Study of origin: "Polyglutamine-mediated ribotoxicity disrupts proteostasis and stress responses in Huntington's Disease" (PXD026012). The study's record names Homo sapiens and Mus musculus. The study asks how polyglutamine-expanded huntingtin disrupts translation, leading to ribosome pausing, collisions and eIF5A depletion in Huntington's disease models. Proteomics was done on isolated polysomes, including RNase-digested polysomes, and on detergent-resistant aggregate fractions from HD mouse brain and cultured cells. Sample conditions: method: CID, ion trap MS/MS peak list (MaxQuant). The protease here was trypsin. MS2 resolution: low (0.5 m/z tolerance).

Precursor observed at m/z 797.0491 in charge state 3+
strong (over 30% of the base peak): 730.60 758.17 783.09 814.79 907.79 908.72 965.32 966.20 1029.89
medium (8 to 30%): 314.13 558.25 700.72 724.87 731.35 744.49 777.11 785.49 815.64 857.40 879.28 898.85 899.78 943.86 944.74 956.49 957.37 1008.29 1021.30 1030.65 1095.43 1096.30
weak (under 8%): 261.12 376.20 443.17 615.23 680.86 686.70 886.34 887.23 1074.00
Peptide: EAMEDGEIDGNK(+43.01)VTLDWAKPK - likely, 80%
Measured neutral mass: 2388.125 Da
Annotation:
* 744.49 = y6
* 857.40 = y7
* 700.72 = y12²⁺
* 758.17 = y13²⁺
* 814.79 = y14²⁺
* 879.28 = y15²⁺
* 907.79 = y16²⁺
* 965.32 = y17²⁺
* 1029.89 = y18²⁺
* 686.70 = y18³⁺
* 1095.43 = y19²⁺
* 730.60 = y19³⁺
* 314.13 = b3-H2O
* 558.25 = b5-H2O